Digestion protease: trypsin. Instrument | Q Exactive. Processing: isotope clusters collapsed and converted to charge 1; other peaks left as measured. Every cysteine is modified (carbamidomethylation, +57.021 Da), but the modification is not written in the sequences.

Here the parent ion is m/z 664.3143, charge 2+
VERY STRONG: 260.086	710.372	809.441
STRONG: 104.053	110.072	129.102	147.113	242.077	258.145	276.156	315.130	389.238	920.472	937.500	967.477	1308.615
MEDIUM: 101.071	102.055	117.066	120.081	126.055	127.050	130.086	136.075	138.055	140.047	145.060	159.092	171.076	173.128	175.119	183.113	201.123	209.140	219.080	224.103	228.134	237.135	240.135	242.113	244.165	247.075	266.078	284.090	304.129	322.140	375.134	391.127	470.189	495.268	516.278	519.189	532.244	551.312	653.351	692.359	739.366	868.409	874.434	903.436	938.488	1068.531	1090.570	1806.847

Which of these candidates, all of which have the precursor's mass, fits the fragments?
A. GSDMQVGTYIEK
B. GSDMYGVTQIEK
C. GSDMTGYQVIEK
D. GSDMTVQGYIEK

(A)
b and y ions with a match: 12 for A, 8 for B, 8 for C and 8 for D.

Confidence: 0.99
Peak assignments: 101.071 -> immonium Q; 102.055 -> immonium E; 104.053 -> immonium M; 117.066 -> a2; 127.050 -> b2-18; 129.102 -> y1-18; 130.086 -> y1-17; 136.075 -> immonium Y; 145.060 -> b2; 147.113 -> y1; 219.080 -> int(DM-28); 228.134 -> int(QV); 242.077 -> b3-18; 247.075 -> int(DM); 258.145 -> y2-18; 260.086 -> b3; 276.156 -> y2; 304.129 -> int(GTY-18); 322.140 -> int(GTY); 375.134 -> int(DMQ); 389.238 -> y3; 391.127 -> b4; 519.189 -> b5; 653.351 -> y5; 692.359 -> y6-18; 710.372 -> y6; 809.441 -> y7; 920.472 -> y8-17; 937.500 -> y8; 1068.531 -> y9